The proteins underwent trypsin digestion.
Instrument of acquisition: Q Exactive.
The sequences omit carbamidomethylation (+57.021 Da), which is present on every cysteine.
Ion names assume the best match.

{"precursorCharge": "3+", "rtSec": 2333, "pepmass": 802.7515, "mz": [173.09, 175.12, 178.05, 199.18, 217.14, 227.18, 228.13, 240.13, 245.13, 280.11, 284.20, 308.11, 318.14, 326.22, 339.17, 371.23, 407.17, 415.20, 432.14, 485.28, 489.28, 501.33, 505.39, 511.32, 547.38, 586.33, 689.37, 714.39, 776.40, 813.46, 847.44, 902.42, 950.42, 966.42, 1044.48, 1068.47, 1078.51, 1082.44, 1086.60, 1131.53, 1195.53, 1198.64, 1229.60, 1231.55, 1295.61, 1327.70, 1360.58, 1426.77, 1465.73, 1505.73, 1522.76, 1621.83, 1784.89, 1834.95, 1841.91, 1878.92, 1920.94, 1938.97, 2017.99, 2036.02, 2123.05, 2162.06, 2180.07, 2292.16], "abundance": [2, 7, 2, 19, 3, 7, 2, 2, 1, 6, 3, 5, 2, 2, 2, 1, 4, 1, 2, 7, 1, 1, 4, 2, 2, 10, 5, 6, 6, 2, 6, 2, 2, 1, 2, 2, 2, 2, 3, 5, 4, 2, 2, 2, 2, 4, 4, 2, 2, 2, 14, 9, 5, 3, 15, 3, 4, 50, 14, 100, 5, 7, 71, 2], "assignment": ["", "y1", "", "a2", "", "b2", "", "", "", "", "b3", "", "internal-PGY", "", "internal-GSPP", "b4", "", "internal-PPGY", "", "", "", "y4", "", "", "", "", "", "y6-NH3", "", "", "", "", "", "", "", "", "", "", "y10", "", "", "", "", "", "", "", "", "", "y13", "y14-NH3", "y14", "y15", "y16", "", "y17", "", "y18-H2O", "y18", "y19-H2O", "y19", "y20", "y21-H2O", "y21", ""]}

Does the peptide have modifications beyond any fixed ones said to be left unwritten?
No modification to report.

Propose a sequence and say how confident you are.
LIGSPPGYVGYSEGGQLTEAVRR
Conf.: 99%
Could also be: -

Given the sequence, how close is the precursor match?
With a calculated m/z of 802.7519, the error comes to -0.5 ppm.

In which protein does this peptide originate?
Clp R domain-containing protein (LOC112293422, A0A2K1J932, Physcomitrium patens), residues 695 to 717; the same sequence is also encoded elsewhere (other genes: 4).

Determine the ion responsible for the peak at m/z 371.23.
The ion at m/z 371.23 is b4, corresponding to the first 4 residues (LIGS), charge 1+.

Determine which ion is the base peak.
The ion y19 gives the peak at m/z 2036.02; it corresponds to the last 19 residues (PPGYVGYSEGGQLTEAVRR), charge 1+.